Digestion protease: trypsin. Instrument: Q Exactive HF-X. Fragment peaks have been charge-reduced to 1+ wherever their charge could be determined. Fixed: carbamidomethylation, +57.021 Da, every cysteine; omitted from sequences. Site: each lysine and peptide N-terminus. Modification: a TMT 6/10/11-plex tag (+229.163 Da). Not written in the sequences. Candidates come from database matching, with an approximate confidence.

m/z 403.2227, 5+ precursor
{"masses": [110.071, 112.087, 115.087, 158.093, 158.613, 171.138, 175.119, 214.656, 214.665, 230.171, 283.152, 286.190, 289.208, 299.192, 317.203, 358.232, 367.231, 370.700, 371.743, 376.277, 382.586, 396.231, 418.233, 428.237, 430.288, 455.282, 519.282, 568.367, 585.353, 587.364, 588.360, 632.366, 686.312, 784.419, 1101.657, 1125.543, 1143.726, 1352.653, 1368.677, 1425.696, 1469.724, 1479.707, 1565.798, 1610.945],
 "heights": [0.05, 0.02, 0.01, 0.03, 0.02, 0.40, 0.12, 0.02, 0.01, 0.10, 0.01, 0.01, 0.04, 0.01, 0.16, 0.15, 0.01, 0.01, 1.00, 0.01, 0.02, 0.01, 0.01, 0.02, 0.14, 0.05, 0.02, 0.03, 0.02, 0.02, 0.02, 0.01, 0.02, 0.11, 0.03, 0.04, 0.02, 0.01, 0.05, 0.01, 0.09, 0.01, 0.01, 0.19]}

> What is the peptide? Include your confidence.
* SLLTSRPEDTTHNRR (high, 99%)

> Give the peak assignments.
- y1, 175.119
- y6, 784.419
- y9, 1125.543
- y11, 1368.677
- y12, 1469.724
- b1, 317.203
- b2, 430.288
- y1-NH3, 158.093
- y3-NH3, 428.237
- y4-NH3++, 283.152
- a1, 289.208
- H immonium, 110.071
- R-NH3 immonium, 112.087
- tag ion, 230.171

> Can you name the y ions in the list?
y1, y6, y9, y11 and y12.

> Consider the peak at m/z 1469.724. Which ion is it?
The ion y12 gives the peak at m/z 1469.724; it corresponds to the last 12 residues (TSRPEDTTHNRR), charge 1+.

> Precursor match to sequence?
m/z (calc) = 403.2225; error = +0.5 ppm.